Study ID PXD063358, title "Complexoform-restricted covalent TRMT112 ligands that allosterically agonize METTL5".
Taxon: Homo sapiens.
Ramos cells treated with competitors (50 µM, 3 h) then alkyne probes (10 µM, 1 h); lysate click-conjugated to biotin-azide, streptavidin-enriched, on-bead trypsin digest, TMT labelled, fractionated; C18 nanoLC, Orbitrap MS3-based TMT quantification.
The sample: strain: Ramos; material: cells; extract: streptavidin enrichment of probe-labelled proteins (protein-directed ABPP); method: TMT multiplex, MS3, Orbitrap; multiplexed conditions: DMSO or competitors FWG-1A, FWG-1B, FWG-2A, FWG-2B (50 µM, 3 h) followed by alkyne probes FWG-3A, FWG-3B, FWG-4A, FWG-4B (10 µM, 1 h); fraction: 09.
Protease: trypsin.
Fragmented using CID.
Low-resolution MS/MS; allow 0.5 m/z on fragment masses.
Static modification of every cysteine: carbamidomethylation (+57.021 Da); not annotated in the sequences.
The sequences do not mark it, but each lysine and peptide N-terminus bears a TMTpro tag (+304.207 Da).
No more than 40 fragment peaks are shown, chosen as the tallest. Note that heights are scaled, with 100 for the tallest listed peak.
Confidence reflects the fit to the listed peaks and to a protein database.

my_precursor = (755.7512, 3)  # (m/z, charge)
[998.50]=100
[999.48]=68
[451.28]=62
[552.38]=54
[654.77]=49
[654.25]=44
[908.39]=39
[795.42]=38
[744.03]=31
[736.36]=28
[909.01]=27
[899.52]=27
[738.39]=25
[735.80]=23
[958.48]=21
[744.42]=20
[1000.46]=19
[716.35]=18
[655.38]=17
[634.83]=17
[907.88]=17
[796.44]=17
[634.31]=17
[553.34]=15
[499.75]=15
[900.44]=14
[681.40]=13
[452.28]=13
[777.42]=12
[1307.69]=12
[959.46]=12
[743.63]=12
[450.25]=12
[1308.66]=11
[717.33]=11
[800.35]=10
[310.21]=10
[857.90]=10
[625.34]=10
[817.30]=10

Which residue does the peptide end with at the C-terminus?
Residue: lysine (K).

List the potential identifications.
  CYTAVVPLVYGGETK - firm

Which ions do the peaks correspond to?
[(998.50, "b6"), (999.48, "b6 13C"), (451.28, "y1"), (552.38, "y2"), (654.77, "b9(2+)"), (908.39, "b14(2+)"), (795.42, "y5"), (736.36, "b10(2+)"), (899.52, "b5"), (738.39, "y4"), (958.48, "y6"), (634.83, "y9(2+)"), (796.44, "y5 13C"), (553.34, "y2 13C"), (499.75, "b6(2+)"), (900.44, "b5 13C"), (681.40, "y3"), (452.28, "y1 13C"), (777.42, "y5-H2O"), (1307.69, "b9"), (959.46, "y6 13C"), (450.25, "b5(2+)"), (1308.66, "b9 13C"), (800.35, "b4"), (857.90, "b13(2+)"), (625.34, "y9-H2O(2+)")]

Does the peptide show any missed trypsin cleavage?
The peptide contains none.

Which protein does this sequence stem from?
Immunoglobulin J chain (JCHAIN, P01591), residues 131 to 145.

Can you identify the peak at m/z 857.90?
mz=857.90; ion=b13(2+); description=the first 13 residues (CYTAVVPLVYGGE), charge 2+